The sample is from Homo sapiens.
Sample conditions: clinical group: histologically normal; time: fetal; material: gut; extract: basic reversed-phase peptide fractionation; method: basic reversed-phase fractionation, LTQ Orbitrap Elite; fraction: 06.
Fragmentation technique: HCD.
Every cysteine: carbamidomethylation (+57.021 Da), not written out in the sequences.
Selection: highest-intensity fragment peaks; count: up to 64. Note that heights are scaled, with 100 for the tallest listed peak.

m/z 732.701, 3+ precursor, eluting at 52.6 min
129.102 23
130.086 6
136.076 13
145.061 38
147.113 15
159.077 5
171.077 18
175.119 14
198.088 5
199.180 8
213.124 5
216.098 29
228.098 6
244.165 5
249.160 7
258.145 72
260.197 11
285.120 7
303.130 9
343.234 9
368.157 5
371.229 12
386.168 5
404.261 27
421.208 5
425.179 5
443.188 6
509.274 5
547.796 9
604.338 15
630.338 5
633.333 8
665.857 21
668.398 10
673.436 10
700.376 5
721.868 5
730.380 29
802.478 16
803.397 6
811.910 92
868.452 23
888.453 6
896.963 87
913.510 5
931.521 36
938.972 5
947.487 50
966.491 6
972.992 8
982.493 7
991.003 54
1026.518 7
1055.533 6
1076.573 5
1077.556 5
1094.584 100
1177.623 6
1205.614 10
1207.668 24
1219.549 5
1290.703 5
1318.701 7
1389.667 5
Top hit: SGASTGIYEALELRDNDKTR - very strong, 99%
Calculated mass: 2195.0818 Da
Intensity explained: 53%
Protein match: Alpha-enolase (ENO1, P06733)
Residues: 37-56
Order not fixed by the main ion series: S1-G2, L11-E12, L13-D15, N16-D17, K18-T19
Annotation:
m/z 811.910: y13(2+)
m/z 896.963: y15(2+)
m/z 991.003: y17(2+)
m/z 947.487: y16(2+)
m/z 145.061: b2
m/z 216.098: b3
m/z 730.380: y12(2+)
m/z 404.261: y3
m/z 868.452: y14(2+)
m/z 665.857: y11(2+)
m/z 175.119: y1
m/z 136.076: imm(Y)
m/z 303.130: b4
m/z 633.333: y5
m/z 285.120: b4-H2O
m/z 1026.518: y18(2+)
m/z 982.493: y17-NH3(2+)
m/z 888.453: y15-NH3(2+)
m/z 443.188: b6-H2O
m/z 803.397: y13-NH3(2+)
m/z 386.168: b5-H2O
m/z 630.338: y10(2+)
m/z 509.274: y8(2+)
m/z 159.077: int. AS
m/z 721.868: y12-NH3(2+)
m/z 938.972: y16-NH3(2+)
m/z 198.088: b3-H2O